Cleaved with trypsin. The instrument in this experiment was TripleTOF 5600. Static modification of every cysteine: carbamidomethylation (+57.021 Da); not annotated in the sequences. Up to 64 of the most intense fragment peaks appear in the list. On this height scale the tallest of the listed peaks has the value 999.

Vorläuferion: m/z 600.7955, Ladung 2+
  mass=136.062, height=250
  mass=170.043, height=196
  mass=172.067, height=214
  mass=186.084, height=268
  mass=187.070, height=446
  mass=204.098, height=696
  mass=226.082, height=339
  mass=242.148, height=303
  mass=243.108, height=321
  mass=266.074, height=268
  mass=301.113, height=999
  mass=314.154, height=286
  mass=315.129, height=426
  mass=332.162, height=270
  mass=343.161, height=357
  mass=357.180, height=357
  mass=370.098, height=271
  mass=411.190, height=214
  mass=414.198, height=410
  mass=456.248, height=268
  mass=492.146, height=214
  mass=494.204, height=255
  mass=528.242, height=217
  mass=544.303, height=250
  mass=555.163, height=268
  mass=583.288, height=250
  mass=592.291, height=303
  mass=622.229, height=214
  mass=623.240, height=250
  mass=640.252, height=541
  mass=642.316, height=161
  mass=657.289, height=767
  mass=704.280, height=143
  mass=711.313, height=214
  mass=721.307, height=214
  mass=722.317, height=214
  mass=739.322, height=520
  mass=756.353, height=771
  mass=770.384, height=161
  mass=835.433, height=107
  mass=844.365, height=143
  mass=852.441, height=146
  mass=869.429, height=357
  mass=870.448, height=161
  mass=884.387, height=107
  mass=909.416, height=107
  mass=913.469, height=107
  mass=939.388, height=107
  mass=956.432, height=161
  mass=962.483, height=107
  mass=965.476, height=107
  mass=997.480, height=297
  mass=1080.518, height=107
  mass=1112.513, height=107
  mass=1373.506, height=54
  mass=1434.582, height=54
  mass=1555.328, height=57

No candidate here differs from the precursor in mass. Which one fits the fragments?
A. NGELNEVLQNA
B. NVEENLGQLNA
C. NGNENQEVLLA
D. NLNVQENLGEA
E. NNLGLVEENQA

Select A (NGELNEVLQNA). For the b and y ions, the match counts are 10 for A, 4 for B, 0 for C, 0 for D and 2 for E.

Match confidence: confident, 99%
Fragment matches: 187.070 y2-NH3, 204.098 y2, 242.148 internal LQ, 243.108 internal QN, 301.113 b3, 315.129 y3-NH3, 332.162 y3, 343.161 internal NEV, 357.180 internal ELN, 414.198 b4, 456.248 internal LNEV, 528.242 b5, 544.303 y5, 592.291 precursor-NH3^2, 640.252 b6-NH3, 657.289 b6, 739.322 b7-NH3, 756.353 b7, 869.429 b8, 997.480 b9